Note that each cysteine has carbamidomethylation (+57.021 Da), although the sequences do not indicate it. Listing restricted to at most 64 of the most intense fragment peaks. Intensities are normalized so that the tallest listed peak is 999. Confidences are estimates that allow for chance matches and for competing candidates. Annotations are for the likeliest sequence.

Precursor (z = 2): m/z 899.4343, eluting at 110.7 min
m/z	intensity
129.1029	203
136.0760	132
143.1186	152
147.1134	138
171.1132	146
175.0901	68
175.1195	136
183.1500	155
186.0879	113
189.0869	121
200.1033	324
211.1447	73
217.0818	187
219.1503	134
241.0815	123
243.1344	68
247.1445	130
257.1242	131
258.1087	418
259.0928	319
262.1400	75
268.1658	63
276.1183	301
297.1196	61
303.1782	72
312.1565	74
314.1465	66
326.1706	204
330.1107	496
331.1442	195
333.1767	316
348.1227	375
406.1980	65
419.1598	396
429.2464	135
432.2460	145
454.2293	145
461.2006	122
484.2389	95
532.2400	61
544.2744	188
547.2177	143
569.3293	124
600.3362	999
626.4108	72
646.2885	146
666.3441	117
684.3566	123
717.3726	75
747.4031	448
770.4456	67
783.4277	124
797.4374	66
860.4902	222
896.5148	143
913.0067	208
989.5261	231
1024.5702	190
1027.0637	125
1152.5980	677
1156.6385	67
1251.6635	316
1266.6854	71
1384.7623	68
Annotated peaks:
| m/z | ion |
|---|---|
| 147.1134 | y1 +K |
| 262.1400 | y2 +D |
| 333.1767 | y3 +A |
| 432.2460 | y4 +V |
| 600.3362 | y6 +PA |
| 747.4031 | y7 +F |
| 860.4902 | y8 +L |
| 989.5261 | y9 +E |
| 1152.5980 | y10 +Y |
| 1251.6635 | y11 +V |
| 217.0818 | b2 +DT |
| 348.1227 | b3 +M |
| 419.1598 | b4 +A |
| 547.2177 | b5 +Q |
| 646.2885 | b6 +V |
| 129.1029 | y1-H2O |
| 717.3726 | y13-NH3^2 |
| 330.1107 | b3-H2O |
| 189.0869 | a2 |
| 143.1186 | internal-AV-CO |
| 171.1132 | internal-AV |
| 200.1033 | internal-AQ |
| 243.1344 | internal-EL |
| 268.1658 | internal-PAV |
| 331.1442 | internal-MAQ |
| 406.1980 | internal-YEL |
| 454.2293 | internal-PAVAD |
| 136.0760 | imm. Y |
Rank 1: DTMAQVYELFPAVADK
Estimated confidence: 90%
Competing matches: -
Mods: none | Formula: C81H124N18O26S | Calculated monoisotopic mass: 1796.8655 Da | Source protein: Amino acid/amide ABC transporter ATP-binding protein 2, HAAT family (Pden_3930, A1B902) | Protein's organism: Paracoccus denitrificans | Observed mass: 1796.854 Da | Residues whose order the peaks leave open: D1-T2, P11-A12
Likely co-fragmented peptide: IPSGIETVVAGIEAGGAQE [z=2] - b2 211.1447, y2 276.1183, y5 461.2006, y6 532.2400, b8 797.4374, b9 896.5148, b11 1024.5702

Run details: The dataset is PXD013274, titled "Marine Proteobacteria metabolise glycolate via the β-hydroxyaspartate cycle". In terms of species, the sample is from Paracoccus denitrificans PD1222. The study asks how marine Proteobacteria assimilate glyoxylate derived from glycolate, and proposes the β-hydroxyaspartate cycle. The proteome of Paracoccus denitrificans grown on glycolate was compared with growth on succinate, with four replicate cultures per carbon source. Conditions of this sample: strain: PD1222; material: cells; time: mid-exponential phase; extract: SDS lysate, tryptic peptides (SP3). The digest was prepared with trypsin. Spectra from Q Exactive.